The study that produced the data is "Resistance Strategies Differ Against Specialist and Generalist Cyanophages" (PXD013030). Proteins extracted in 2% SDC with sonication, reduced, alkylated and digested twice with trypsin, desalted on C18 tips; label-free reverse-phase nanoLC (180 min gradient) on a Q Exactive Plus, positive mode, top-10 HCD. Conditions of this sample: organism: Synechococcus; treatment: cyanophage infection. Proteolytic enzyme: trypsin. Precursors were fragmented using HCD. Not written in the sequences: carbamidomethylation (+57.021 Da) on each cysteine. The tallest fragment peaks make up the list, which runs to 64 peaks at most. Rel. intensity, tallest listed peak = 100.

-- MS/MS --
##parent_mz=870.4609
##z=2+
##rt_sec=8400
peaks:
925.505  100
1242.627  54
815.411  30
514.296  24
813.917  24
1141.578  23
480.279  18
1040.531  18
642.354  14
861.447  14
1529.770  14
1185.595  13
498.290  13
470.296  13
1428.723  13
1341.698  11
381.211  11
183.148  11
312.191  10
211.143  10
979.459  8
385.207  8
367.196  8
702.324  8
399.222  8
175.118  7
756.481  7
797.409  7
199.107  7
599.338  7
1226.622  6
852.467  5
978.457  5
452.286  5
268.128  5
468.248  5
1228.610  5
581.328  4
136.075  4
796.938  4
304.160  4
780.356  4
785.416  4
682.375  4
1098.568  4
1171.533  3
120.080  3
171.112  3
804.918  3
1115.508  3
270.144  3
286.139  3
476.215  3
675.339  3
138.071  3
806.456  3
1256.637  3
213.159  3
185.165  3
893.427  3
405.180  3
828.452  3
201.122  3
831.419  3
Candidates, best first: {"LPTSVTTDPSVQPLRE": "99%"}
Theoretical neutral mass: 1738.9101 Da
Specificity: one end was not made by the enzyme
Interpreted peaks:
304.16  y(2)
514.30  y(4)
642.35  y(5)
828.45  y(7)
925.51  y(8)
1040.53  y(9)
1141.58  y(10)
1242.63  y(11)
1341.70  y(12)
1428.72  y(13)
1529.77  y(14)
813.92  y(15)²⁺
211.14  b(2)
312.19  b(3)
399.22  b(4)
498.29  b(5)
599.34  b(6)
815.41  b(8)
1098.57  b(11)
1226.62  b(12)
796.94  b(15)²⁺
804.92  y(15)-H2O²⁺
381.21  b(4)-H2O
480.28  b(5)-H2O
581.33  b(6)-H2O
682.38  b(7)-H2O
183.15  a(2)
470.30  a(5)
861.45  precursor-H2O²⁺
171.11  int. PT-CO
199.11  int. PT
201.12  int. VT
268.13  int. PTS-H2O
286.14  int. PTS
385.21  int. PTSV